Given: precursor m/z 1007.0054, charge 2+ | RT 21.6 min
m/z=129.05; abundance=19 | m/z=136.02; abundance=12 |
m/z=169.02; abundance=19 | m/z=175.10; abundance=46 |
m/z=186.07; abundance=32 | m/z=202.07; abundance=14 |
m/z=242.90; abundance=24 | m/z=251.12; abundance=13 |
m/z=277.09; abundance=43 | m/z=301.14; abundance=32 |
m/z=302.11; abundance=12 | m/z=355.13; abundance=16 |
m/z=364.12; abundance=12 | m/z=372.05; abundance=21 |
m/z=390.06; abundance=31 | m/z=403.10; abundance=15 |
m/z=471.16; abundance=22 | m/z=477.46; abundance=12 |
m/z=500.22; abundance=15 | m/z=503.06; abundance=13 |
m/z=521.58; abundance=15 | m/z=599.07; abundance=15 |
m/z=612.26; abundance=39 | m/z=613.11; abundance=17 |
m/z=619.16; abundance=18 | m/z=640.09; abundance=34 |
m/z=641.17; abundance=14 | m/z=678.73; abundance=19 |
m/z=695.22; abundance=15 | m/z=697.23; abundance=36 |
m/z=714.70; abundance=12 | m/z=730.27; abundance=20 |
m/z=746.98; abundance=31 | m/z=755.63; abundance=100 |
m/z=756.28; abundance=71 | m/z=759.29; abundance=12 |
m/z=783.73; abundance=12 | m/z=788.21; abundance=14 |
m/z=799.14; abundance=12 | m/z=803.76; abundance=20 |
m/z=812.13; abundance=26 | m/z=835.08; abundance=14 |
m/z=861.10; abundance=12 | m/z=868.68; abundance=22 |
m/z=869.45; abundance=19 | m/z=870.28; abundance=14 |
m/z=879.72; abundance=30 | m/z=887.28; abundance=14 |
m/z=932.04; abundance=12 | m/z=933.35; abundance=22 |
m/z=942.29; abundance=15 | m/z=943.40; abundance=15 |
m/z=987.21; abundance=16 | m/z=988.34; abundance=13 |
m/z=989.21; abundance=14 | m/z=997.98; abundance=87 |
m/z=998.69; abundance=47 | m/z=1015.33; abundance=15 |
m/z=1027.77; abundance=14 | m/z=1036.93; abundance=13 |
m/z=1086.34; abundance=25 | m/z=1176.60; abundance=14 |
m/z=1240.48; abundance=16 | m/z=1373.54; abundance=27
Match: FELLHGTEAQQQEVLDR
Conf.: 0.99
Mods: none
Theoretical neutral mass: 2011.9963 Da
Mass error: -0.0 ppm
Cleavages seen: 12 of 16
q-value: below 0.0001
Organism: Drosophila melanogaster
Neutral mass: 2011.996 Da
Assigned peaks: y1 at 175.10, b2 at 277.09, b3-H2O at 372.05, b3 at 390.06, y3 at 403.10, b4 at 503.06, a5 at 612.26, b5 at 640.09, b5 13C at 641.17, b6 at 697.23, y13²⁺ at 755.63, y6 at 759.29, y7 at 887.28, y16²⁺ at 933.35, prec-H2O²⁺ at 997.98, prec-NH3²⁺ at 998.69, y8 at 1015.33, y9 at 1086.34, y12 at 1373.54

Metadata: Species listed for the study: Drosophila melanogaster and Homo sapiens. The sample: strain: S2. Peptides were produced with trypsin as the protease. The data come from Orbitrap Fusion. Expect fragment mass errors of up to 0.5 m/z.